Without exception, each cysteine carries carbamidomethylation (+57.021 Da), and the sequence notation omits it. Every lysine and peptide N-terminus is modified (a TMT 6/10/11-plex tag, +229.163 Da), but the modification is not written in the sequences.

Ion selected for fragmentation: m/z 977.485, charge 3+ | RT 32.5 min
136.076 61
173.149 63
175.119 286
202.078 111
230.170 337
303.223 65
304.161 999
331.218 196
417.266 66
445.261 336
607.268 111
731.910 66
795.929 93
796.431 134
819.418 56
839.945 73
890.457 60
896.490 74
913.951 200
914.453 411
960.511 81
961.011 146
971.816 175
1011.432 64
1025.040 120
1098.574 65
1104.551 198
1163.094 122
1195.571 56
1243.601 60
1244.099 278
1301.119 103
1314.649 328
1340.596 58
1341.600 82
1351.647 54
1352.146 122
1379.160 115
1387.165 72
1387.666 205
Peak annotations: y1+ +R = 175.119, y2+ +E = 304.161, y5+ +TSD = 607.268, y8+ +QFE = 1011.432, y11+ +SLE = 1340.596, y13++ +KE = 913.951, y20++ = 1243.601, b1+ +T = 331.218, b2+ +N = 445.261, b6+ = 819.418, b7+ +A = 890.457, b9+ +VD = 1104.551, b11++ +KE = 795.929, b14++ +SLE = 960.511, a1+ = 303.223, a2+ = 417.266, precursor-NH3+++ = 971.816, immonium Y = 136.076, whole tag = 230.170, b11++ isotope = 796.431, y13++ isotope = 914.453, b14++ isotope = 961.011, y11+ isotope = 1341.600
Candidates:
#1 TNPGGYAVDKESLEQFETSDER (probable)
PTMs: only the fixed ones
Monoisotopic mass: 2929.4347 Da
Intensity explained: 68%
Observed mass: 2929.433 Da

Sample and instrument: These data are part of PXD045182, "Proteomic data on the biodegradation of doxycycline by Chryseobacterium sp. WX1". Sample source (organism): Chryseobacterium sp. P567. Sample conditions: strain: WX1; material: cells; time: 24 h; medium: doxycycline degradation medium. Enzyme used for proteolysis: trypsin. MS2 spectra: HCD, acquired on Orbitrap Exploris 480.